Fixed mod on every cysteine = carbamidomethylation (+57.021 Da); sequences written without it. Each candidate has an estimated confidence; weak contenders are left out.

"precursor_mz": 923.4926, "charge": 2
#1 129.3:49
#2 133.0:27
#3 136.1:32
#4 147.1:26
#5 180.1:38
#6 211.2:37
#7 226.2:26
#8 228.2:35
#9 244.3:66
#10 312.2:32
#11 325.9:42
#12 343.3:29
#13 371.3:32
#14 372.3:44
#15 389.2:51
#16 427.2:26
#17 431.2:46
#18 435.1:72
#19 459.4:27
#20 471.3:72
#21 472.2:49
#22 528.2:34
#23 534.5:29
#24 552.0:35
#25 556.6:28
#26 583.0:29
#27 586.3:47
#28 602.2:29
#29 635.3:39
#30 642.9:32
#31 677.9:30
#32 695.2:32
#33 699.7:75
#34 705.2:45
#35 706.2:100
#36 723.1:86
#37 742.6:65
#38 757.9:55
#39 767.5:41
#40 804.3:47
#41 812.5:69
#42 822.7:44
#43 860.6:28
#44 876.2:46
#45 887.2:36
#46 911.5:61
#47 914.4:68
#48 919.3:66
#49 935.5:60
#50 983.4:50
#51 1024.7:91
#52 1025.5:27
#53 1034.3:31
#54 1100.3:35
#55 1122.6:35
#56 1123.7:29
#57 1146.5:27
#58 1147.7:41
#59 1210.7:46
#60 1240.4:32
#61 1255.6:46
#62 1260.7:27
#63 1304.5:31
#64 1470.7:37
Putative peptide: [Gln->pyro-Glu]-QYCSNSVLVIIDVKPK, probability 99%
PTMs: cyclisation to pyroglutamate on the N-terminus; Chemical formula: C83H136N20O25S; Intensity explained: 41%; Bond coverage: 12 of 15; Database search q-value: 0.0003; Source protein: 26S proteasome non-ATPase regulatory subunit 7 (psmd7, Q7ZYX7); Order taken from the database: Q1-C3, S4-N5
Interpreted peaks:
147.1 y1
244.3 y2
372.3 y3
471.3 y4
586.3 y5
699.7 y6
812.5 y7
911.5 y8
1024.7 y9
1210.7 y11
435.1 b3
723.1 b6
935.5 b8
1034.3 b9
1147.7 b10
1260.7 b11
226.2 y2-18
705.2 b6-18
804.3 b7-18
914.4 precursor-18(2+)
136.1 imm(Y)
1025.5 y9 isotope

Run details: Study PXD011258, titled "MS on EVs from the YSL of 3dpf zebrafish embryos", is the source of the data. Material from Danio rerio was analysed. Sample conditions: material: extracellular vesicles. The peptides result from digestion with trypsin. The instrument in this experiment was LTQ Orbitrap; ions were fragmented by HCD. Fragment m/z values are accurate only to about 0.5.